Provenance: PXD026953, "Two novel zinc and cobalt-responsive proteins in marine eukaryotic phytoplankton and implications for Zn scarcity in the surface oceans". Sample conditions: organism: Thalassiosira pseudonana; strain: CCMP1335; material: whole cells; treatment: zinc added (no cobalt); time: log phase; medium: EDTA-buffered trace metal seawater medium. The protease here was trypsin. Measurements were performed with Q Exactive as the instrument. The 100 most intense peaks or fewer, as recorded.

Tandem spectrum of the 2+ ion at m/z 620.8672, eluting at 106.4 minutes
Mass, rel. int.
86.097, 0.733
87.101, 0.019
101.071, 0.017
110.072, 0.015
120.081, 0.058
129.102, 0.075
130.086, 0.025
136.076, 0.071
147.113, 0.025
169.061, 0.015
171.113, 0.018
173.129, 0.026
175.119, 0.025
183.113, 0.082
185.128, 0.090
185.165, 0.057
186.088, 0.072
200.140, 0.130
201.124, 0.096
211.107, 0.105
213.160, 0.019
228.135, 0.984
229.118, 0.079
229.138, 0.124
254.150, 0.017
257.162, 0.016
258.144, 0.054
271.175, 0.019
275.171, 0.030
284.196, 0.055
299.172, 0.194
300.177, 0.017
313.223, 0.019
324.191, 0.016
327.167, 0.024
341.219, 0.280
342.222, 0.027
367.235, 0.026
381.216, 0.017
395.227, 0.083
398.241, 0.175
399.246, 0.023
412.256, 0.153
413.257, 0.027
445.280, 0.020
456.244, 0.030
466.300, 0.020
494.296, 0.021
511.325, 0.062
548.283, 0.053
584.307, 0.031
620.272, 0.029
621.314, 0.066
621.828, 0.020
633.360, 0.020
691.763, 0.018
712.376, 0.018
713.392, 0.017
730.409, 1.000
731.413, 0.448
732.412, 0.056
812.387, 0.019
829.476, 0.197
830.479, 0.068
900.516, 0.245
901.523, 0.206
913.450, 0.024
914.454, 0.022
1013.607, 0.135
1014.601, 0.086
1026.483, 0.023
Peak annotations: 147.113 -> y1 +K, 275.171 -> y2 +Q, 445.280 -> y4 +GL, 633.360 -> y6 +ST, 730.409 -> y7 +P, 829.476 -> y8 +V, 900.516 -> y9 +A, 1013.607 -> y10 +I, 228.135 -> b2 +IN, 341.219 -> b3 +I, 412.256 -> b4 +A, 511.325 -> b5 +V, 129.102 -> y1-H2O, 130.086 -> y1-NH3, 257.162 -> y2-H2O, 258.144 -> y2-NH3, 211.107 -> b2-NH3, 324.191 -> b3-NH3, 395.227 -> b4-NH3, 494.296 -> b5-NH3, 200.140 -> a2, 313.223 -> a3, 171.113 -> internal-AV, 185.128 -> internal-IA, 284.196 -> internal-IAV, 299.172 -> internal-NIA, 398.241 -> internal-NIAV, 456.244 -> internal-PSTGL, 584.307 -> internal-PSTGLQ, 86.097 -> Imm-L/I, 101.071 -> Imm-Q, 87.101 -> Imm-L/I isotope, 229.138 -> b2 isotope, 300.177 -> internal-NIA isotope, 342.222 -> b3 isotope, 399.246 -> internal-NIAV isotope, 413.257 -> b4 isotope, 731.413 -> y7 isotope, 732.412 -> y7 2nd isotope, 830.479 -> y8 isotope, 901.523 -> y9 isotope
Ranked matches: {"INIAVPSTGLQK": 0.99}
Molecular formula: C55H97N15O17
Calculated monoisotopic mass: 1239.7187 Da
Mass error: +0.9 ppm
Share of listed intensity explained: 84%
Bonds covered: 8 of 11
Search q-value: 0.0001
Measured neutral mass: 1239.720 Da
Residues whose order the peaks leave open: I1-N2, S7-T8, G9-L10